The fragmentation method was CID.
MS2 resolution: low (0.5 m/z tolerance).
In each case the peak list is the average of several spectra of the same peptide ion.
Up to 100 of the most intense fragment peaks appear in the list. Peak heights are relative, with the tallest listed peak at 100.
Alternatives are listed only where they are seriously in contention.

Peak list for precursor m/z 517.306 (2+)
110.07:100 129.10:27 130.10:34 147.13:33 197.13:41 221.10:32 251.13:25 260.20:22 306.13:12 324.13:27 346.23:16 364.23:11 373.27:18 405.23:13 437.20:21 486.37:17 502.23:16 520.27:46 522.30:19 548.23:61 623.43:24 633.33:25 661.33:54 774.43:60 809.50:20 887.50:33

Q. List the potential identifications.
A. Q(-17.03)IGEHLLLK
Estimated probability: 99%

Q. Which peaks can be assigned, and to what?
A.
H immonium	110.07
b5	548.23
b7	774.43
b6	661.33
a2	197.13
y1-NH3	130.10
b8	887.50
y1	147.13
y1-H2O	129.10
a6	633.33
y5	623.43
y2	260.20
y7	809.50
y3	373.27
y4	486.37
y7^2	405.23

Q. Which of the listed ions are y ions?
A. y1, y2, y3, y4, y5 and y7.

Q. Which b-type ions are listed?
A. b5, b6, b7 and b8.